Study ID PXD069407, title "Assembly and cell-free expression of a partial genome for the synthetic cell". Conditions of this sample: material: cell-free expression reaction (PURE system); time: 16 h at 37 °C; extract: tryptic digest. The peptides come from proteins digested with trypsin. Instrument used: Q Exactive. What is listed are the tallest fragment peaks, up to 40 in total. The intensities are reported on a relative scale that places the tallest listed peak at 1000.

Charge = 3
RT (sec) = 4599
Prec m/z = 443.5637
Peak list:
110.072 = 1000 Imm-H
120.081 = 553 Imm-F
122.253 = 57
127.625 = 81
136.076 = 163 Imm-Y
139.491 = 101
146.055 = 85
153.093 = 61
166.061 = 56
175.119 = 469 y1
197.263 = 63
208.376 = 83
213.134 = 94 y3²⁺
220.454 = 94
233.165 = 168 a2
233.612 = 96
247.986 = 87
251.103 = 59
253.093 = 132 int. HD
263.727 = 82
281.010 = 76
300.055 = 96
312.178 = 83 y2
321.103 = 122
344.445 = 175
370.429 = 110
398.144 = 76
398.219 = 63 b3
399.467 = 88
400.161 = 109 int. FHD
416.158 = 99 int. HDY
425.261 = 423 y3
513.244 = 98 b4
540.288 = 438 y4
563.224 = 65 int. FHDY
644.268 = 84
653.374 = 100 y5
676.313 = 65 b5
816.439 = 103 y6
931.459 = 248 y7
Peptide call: LFHDYLDLHR - confident
Molecular formula: C62H89N17O16
Precursor error: +1.5 ppm
Intensity explained: 71%
Protein: Glycerol-3-phosphate acyltransferase (plsB, P58130)
Residues: 104-113
Observed mass: 1327.669 Da
Order not fixed by the main ion series: L1-H3